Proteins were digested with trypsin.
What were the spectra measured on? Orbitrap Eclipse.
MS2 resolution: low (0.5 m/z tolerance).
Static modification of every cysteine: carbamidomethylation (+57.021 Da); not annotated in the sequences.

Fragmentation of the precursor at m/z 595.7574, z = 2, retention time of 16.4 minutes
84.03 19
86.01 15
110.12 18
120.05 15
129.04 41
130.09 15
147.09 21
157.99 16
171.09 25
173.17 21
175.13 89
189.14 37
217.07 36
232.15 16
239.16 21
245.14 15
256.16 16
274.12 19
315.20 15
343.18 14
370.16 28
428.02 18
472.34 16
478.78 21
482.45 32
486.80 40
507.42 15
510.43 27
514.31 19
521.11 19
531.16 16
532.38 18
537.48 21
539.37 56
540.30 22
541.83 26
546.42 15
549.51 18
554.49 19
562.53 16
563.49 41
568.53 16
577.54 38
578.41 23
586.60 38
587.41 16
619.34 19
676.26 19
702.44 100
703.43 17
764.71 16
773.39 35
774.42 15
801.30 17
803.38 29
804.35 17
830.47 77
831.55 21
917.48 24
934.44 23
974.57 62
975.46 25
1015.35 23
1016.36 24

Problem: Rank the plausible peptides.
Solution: TDGSGAYGSYGR
How sure: secure, 99%
Next best: none

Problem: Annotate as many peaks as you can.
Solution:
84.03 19 n/a
86.01 15 n/a
110.12 18 n/a
120.05 15 n/a
129.04 41 n/a
130.09 15 n/a
147.09 21 n/a
157.99 16 n/a
171.09 25 n/a
173.17 21 n/a
175.13 89 y1
189.14 37 a2
217.07 36 b2
232.15 16 y2
239.16 21 n/a
245.14 15 n/a
256.16 16 b3-H2O
274.12 19 b3
315.20 15 n/a
343.18 14 b4-H2O
370.16 28 n/a
428.02 18 n/a
472.34 16 n/a
478.78 21 n/a
482.45 32 y4
486.80 40 n/a
507.42 15 n/a
510.43 27 n/a
514.31 19 n/a
521.11 19 n/a
531.16 16 n/a
532.38 18 n/a
537.48 21 n/a
539.37 56 y5
540.30 22 y5 M+1
541.83 26 n/a
546.42 15 n/a
549.51 18 n/a
554.49 19 n/a
562.53 16 n/a
563.49 41 n/a
568.53 16 n/a
577.54 38 n/a
578.41 23 n/a
586.60 38 prec-H2O++
587.41 16 n/a
619.34 19 n/a
676.26 19 n/a
702.44 100 y6
703.43 17 y6 M+1
764.71 16 n/a
773.39 35 y7
774.42 15 y7 M+1
801.30 17 n/a
803.38 29 n/a
804.35 17 n/a
830.47 77 y8
831.55 21 y8 M+1
917.48 24 y9
934.44 23 n/a
974.57 62 y10
975.46 25 y10 M+1
1015.35 23 n/a
1016.36 24 b11

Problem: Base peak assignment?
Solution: It is y6 at m/z 702.44: the last 6 residues (YGSYGR), charge 1+.

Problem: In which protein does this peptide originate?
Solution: Folate receptor-like domain-containing protein (TGME49_223800, S8EU16), residues 342 to 353.